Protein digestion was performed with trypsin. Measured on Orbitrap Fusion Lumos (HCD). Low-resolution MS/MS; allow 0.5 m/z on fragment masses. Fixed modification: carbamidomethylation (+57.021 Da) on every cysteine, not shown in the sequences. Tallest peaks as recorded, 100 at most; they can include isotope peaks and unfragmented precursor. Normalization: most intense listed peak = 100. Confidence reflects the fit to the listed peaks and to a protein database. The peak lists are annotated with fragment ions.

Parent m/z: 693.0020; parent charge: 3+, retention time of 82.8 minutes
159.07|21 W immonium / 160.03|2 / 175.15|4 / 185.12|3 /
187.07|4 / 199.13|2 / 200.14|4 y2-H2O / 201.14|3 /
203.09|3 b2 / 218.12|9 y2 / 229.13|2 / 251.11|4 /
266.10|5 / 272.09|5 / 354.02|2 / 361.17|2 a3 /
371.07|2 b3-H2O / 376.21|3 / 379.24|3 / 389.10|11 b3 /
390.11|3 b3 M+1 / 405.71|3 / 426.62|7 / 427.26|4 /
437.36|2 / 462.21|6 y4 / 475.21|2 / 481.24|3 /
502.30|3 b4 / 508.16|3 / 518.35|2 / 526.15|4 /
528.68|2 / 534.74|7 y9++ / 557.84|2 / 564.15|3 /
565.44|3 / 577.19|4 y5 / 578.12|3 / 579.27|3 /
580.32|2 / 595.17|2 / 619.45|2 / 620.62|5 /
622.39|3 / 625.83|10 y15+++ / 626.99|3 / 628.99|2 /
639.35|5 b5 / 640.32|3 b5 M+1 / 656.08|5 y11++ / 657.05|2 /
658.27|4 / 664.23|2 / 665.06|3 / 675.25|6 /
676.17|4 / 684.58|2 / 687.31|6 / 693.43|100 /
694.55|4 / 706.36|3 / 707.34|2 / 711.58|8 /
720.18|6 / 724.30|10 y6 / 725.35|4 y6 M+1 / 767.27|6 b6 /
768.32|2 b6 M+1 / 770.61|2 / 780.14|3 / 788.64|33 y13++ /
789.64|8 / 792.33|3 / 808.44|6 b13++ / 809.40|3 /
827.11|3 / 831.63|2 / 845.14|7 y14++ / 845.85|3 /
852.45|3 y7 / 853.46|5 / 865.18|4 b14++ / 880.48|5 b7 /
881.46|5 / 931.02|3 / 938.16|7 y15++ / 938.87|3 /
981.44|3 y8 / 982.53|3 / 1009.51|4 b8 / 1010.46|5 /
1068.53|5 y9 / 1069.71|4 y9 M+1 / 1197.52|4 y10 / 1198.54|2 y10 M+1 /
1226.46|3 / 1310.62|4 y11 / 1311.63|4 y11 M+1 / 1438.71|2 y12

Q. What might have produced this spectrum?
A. SDWIHQLESEKFDLMAK (confidence 0.90)

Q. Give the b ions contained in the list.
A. b2, b3, b4, b5, b6, b7, b8, b13 and b14.

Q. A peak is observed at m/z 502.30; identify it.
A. It is b4 at m/z 502.30: the first 4 residues (SDWI), charge 1+.

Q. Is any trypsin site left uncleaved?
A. 1 found, after K11.

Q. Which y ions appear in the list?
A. y2, y4, y5, y6, y7, y8, y9, y10, y11, y12, y13, y14 and y15.